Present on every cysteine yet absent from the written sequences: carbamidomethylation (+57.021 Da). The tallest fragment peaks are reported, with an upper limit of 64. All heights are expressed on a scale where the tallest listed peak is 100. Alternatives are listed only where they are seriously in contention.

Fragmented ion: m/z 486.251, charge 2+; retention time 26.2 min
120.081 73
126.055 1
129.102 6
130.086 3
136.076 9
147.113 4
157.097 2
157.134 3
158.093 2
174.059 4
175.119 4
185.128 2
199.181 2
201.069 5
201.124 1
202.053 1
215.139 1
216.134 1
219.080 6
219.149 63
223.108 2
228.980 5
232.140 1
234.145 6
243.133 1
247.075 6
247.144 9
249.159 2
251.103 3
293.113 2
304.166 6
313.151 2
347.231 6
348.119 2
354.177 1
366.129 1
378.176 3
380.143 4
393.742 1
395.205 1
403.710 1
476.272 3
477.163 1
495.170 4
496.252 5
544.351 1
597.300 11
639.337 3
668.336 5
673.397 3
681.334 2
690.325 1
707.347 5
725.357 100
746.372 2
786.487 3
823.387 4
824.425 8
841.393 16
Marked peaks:
- 175.119: y1+ +R
- 232.140: y2+ +G
- 395.205: y3+ +Y
- 496.252: y4+ +T
- 597.300: y5+ +T
- 668.336: y6+ +A
- 725.357: y7+ +G
- 824.425: y8+ +V
- 247.144: b2+ +FV
- 304.166: b3+ +G
- 158.093: y1-NH3+
- 378.176: y3-NH3+
- 707.347: y7-H2O+
- 354.177: y7-H2O++
- 403.710: y8-H2O++
- 219.149: a2+
- 129.102: internal VG-CO
- 157.097: internal VG
- 120.081: F immonium
- 136.076: Y immonium
Top hit: FVGATTYGR (confidence 99%)
Elemental formula: C44H66N12O13; Monoisotopic mass: 970.4872 Da; Backbone bonds with an ion: 8 of 8; Order taken from the database: none

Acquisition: Recorded for this sample: organism: Metallosphaera javensis and Candidatus Micrarchaeota ARM-1; material: whole cells; treatment: co-culture with symbiont ARM-1. Proteins were cut into peptides with trypsin. Fragmentation by HCD; spectra measured on Orbitrap Exploris 480.